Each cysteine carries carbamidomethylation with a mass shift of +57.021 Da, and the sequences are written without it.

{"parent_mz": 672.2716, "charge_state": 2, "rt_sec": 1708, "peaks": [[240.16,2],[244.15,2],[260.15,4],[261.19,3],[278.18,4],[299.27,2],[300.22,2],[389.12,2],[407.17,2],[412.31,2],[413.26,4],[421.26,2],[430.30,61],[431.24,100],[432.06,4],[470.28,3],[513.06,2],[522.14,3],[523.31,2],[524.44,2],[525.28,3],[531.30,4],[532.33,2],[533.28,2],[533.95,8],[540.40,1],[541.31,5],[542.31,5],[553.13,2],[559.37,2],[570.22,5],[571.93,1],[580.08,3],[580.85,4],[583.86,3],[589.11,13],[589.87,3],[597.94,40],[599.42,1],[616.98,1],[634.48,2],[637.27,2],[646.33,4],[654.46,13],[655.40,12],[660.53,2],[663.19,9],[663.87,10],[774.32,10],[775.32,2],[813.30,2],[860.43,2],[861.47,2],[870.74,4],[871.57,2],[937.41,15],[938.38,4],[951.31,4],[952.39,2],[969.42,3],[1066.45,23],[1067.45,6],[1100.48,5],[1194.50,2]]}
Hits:
1) NEMRDQYEQM (secure)
Modifications: none | Formula: C53H82N16O21S2 | Calculated monoisotopic mass: 1342.5282 Da | Cleavages seen: 8 of 9 | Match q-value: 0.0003 | Protein: Keratin, type I cytoskeletal 16 (KRT16, P08779) | Specificity: one end was not made by the enzyme | Order not fixed by the main ion series: N1-E2
Ions assigned:
244.15	b2
260.15	y2-H2O
278.18	y2
407.17	y3
531.30	b4
532.33	b4 iso1
533.95	b8^2+
570.22	y4
597.94	b9^2+
646.33	b5
663.19	precursor-H2O^2+
774.32	b6
775.32	b6 iso1
813.30	y6
937.41	b7
938.38	b7 iso1
969.42	y7
1066.45	b8
1067.45	b8 iso1
1100.48	y8
1194.50	b9

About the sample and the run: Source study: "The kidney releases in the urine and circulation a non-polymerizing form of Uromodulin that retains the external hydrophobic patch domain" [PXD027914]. Derived from Homo sapiens. Sample details: method: Orbitrap Fusion Lumos, chymotrypsin digest, CID. The protease used was chymotrypsin. Ions fragmented via CID. The fragment scans are low resolution (about ±0.5 m/z).